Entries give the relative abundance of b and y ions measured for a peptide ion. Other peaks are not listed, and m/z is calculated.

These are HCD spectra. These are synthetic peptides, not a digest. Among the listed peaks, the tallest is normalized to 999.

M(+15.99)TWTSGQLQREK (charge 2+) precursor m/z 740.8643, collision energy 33
147.113 131 y1
249.090 609 b2
429.743 51 y7^2
432.257 190 y3
435.170 303 b3
523.783 115 y9^2
536.217 70 b4
560.315 174 y4
603.290 85 b10^2
616.823 464 y10^2
667.347 150 y11^2
667.812 84 b11^2
673.399 231 y5
801.458 133 y6
858.479 502 y7
945.511 902 y8
1046.559 999 y9
1205.573 41 b10
1232.638 586 y10
1333.686 99 y11

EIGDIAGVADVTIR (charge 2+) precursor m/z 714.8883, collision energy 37
175.119 336 y1
243.134 168 b2
288.203 70 y2
300.155 38 b3
389.251 120 y3
415.182 172 b4
488.319 837 y4
528.266 15 b5
603.346 136 y5
674.383 383 y6
773.452 134 y7
830.473 885 y8
901.510 999 y9
1014.594 243 y10
1129.621 54 y11
1186.643 291 y12

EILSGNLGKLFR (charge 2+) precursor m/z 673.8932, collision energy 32
175.119 143 y1
243.134 594 b2
322.187 136 y2
356.218 81 b3
367.240 16 y6^2
424.261 32 y7^2
435.271 147 y3
443.250 22 b4
452.772 100 y8^2
496.288 380 y9^2
500.271 11 b5
552.830 599 y10^2
563.366 62 y4
609.372 69 y11^2
614.314 16 b6
620.388 440 y5
727.398 22 b7
733.472 168 y6
847.515 141 y7
904.536 460 y8
991.568 999 y9
1025.599 10 b10
1104.652 605 y10

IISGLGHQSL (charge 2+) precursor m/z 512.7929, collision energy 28
110.071 7 imm(H)
132.102 15 y1
219.134 16 y2
227.175 257 b2
314.207 31 b3
327.682 6 y6^2
347.193 17 y3
356.193 5 y7^2
371.229 24 b4
399.709 22 y8^2
403.730 3 b8^2
447.246 21 b9^2
456.251 42 y9^2
541.273 86 y5
654.357 34 y6
678.393 5 b7
711.378 100 y7
798.410 999 y8
806.452 11 b8
893.484 19 b9
911.495 100 y9

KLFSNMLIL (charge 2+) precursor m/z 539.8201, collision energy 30
132.102 449 y1
242.186 13 b2
245.186 366 y2
295.668 4 b5^2
358.270 4 y3
361.189 42 b6^2
389.255 26 b3
417.731 61 b7^2
474.273 9 b8^2
476.287 11 b4
590.330 159 b5
721.370 672 b6
834.454 999 b7
947.538 307 b8

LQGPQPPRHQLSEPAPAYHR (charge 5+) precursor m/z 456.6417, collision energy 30
175.119 175 y1
238.124 32 y3^2
242.150 210 b2
299.171 33 b3
312.178 123 y2
322.169 819 y5^2
357.688 41 y6^2
406.214 144 y7^2
418.235 23 b11^3
423.551 25 y11^3
475.241 320 y3
490.260 61 b13^3
506.278 106 b9^2
522.611 24 b14^3
546.278 344 y4
570.307 65 b10^2
570.793 39 y10^2
585.973 122 y15^3
643.331 999 y5
714.368 58 y6
734.886 39 b13^2
811.421 194 y7
829.929 38 y14^2
1027.496 24 y9

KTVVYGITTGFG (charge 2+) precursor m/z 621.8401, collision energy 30
223.108 887 y2
230.150 59 b2
280.129 240 y3
329.218 109 b3
381.177 188 y4
381.231 59 b7^2
428.287 320 b4
431.755 90 b8^2
482.225 254 y5
510.790 28 b10^2
591.350 256 b5
595.309 25 y6
648.372 224 b6
652.330 37 y7
761.456 592 b7
815.393 85 y8
862.503 252 b8
914.462 18 y9
963.551 176 b9
1020.572 999 b10